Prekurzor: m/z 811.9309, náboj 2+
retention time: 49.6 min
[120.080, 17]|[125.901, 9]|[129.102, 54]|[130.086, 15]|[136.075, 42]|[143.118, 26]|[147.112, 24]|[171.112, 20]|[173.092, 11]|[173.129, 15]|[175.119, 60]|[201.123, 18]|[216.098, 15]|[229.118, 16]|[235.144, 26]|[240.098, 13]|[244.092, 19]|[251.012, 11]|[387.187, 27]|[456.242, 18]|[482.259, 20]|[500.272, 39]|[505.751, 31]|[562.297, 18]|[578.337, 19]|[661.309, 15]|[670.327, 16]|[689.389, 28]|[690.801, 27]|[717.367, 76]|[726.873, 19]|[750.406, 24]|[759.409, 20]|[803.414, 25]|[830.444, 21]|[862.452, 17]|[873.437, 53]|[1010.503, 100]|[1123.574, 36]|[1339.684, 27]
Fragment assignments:
* 175.119 = y1
* 759.409 = y6
* 873.437 = y7
* 1010.503 = y8
* 505.751 = y8++
* 1123.574 = y9
* 562.297 = y9++
* 1339.684 = y11
* 670.327 = y11++
* 726.873 = y12++
* 171.112 = b2
* 500.272 = b5
* 750.406 = b7
* 482.259 = b5-H2O
* 143.118 = a2
* 803.414 = parent-NH3++
* 201.123 = ID-CO internal
* 216.098 = NE-CO internal
* 229.118 = ID internal
* 244.092 = NE internal
* 456.242 = NLLD internal
Interpretation: GIIDTIHNENLLDR (0.99)
Modifications: none | Chemical formula: C69H115N21O24 | Monoisotopic mass: 1621.8424 Da | Precursor mass error: +3.0 ppm | Explained intensity: 57% | Backbone bonds with an ion: 7 of 13 | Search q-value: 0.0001 | Organism: Diaphorina citri | Residues whose order the peaks leave open: G1-I2, D4-T5, E9-D13

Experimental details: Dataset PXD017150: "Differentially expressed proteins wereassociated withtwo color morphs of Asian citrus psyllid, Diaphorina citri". This one is from Diaphorina citri. Peptides were produced with trypsin as the protease. MS instrument: Q Exactive.